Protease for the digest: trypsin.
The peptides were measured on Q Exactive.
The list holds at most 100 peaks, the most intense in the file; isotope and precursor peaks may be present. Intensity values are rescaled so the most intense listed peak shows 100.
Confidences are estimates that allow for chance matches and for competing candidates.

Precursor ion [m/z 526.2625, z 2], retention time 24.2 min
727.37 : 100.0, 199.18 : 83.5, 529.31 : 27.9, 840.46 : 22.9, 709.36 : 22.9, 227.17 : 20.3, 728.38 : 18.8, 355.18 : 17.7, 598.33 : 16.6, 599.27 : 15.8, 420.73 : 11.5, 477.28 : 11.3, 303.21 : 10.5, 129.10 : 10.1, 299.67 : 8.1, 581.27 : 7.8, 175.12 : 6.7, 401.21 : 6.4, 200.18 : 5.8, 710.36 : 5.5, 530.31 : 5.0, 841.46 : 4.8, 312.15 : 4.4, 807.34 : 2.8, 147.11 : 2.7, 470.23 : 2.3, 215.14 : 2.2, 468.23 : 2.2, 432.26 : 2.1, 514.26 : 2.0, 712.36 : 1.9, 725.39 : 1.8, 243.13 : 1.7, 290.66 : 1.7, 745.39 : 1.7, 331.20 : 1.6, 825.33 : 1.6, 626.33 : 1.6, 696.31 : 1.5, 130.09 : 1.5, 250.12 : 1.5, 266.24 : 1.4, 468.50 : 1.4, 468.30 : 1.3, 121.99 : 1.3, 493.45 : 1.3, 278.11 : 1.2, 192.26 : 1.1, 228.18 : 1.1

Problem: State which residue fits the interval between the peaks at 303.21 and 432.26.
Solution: Observed difference: 129.05. Matching residue: glutamate (E). Residue mass: 129.04.

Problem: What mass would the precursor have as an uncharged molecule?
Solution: Take the m/z, subtract 1.00728, multiply what remains by 2, and you get 1050.510 Da.

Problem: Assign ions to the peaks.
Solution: 147.11 y1+ +K, 303.21 y2+ +R, 432.26 y3+ +E, 529.31 y4+ +P, 696.31 y5+ +S(ph), 227.17 b2+ +II, 129.10 y1-H2O+, 130.09 y1-NH3+, 598.33 y5-H3PO4+, 299.67 y5-H3PO4++, 727.37 y6-H3PO4+, 807.34 y6-H2O+, 840.46 y7-H3PO4+, 420.73 y7-H3PO4++, 199.18 a2+, 477.28 precursor-H3PO4++, 215.14 int. IE-CO, 243.13 int. IE, 200.18 a2+ iso1, 228.18 b2+ iso1, 530.31 y4+ iso1, 728.38 y6-H3PO4+ iso1, 841.46 y7-H3PO4+ iso1

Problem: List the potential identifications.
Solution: IIES(ph)PERK, confident, 99%

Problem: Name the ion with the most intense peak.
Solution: You are looking at y6-H3PO4+ at m/z 727.37, which corresponds to the last 6 residues (ESPERK), charge 1+ after loss of phosphoric acid.

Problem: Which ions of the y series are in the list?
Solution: y1, y2, y3, y4 and y5.